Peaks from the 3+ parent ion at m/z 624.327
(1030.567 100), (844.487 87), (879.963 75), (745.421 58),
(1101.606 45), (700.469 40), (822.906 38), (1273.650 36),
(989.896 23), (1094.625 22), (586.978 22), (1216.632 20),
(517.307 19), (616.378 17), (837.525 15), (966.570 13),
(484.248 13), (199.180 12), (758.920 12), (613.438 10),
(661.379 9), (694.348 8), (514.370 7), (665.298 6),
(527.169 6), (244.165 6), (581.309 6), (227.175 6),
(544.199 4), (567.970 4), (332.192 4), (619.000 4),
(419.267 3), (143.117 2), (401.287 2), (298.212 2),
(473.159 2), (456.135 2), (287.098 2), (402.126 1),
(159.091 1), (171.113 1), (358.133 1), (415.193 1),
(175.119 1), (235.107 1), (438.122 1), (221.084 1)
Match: IIAADNGDAWVEVK(+57.02)GQK
Estimated probability: 70%
Runners-up: n/a
Precursor neutral mass: 1869.959 Da
Assignments:
ion	m/z
immonium W	159.091
a2	199.180
b2	227.175
internal DNG	287.098
b3	298.212
y3	332.192
internal ADNG	358.133
internal DNGD	402.126
y4	517.307
y5	616.378
y12++	694.348
y6	745.421
y15++	822.906
y7	844.487
y8	1030.567
y9	1101.606
y10	1216.632
y11	1273.650

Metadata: Proteins were proteolysed with trypsin. Data were collected on Q Exactive.